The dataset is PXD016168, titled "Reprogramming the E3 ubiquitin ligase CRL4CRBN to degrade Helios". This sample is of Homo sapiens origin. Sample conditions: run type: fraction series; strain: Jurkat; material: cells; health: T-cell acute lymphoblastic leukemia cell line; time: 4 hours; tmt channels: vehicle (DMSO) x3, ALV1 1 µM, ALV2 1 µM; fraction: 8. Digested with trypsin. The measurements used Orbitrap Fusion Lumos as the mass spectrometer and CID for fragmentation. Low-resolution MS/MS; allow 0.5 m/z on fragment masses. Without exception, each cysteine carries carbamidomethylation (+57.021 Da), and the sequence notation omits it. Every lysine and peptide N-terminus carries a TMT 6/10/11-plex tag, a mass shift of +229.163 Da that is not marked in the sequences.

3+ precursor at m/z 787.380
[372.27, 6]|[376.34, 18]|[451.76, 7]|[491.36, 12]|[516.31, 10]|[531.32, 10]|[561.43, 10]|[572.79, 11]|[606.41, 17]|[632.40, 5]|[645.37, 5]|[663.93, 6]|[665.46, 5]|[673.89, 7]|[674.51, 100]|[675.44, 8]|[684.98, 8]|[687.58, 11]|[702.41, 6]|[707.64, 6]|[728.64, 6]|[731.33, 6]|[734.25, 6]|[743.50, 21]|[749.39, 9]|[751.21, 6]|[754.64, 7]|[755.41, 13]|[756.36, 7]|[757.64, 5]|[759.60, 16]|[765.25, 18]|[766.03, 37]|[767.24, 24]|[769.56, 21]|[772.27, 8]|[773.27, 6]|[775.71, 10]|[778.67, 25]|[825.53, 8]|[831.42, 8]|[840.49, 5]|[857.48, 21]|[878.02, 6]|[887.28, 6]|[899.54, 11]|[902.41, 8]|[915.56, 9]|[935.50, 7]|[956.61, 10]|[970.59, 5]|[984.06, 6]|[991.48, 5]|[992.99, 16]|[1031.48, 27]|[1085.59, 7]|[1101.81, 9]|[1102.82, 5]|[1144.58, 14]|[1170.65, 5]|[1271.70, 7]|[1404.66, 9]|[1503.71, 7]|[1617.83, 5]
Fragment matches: 372.27 -> y4(2+); 376.34 -> y1; 491.36 -> y2; 516.31 -> b7(2+); 531.32 -> b3; 572.79 -> b8(2+) or y12(3+); 606.41 -> y3; 645.37 -> b4; 665.46 -> y9(2+); 743.50 -> y4; 765.25 -> y11(2+); 831.42 -> b5; 840.49 -> y5-17; 857.48 -> y5; 878.02 -> b13(2+); 902.41 -> b6; 915.56 -> y13(2+); 935.50 -> b14(2+); 956.61 -> y6; 984.06 -> b15-18(2+); 992.99 -> b15(2+); 1031.48 -> b7; 1085.59 -> y7; 1144.58 -> b8; 1404.66 -> b10; 1503.71 -> b11; 1617.83 -> b12
Peptide: GEDNWAELMEVNHDDK (99%)
Cleavages seen: 13 of 15; Protein's organism: Homo sapiens; Stretches of unproven order: G1-D3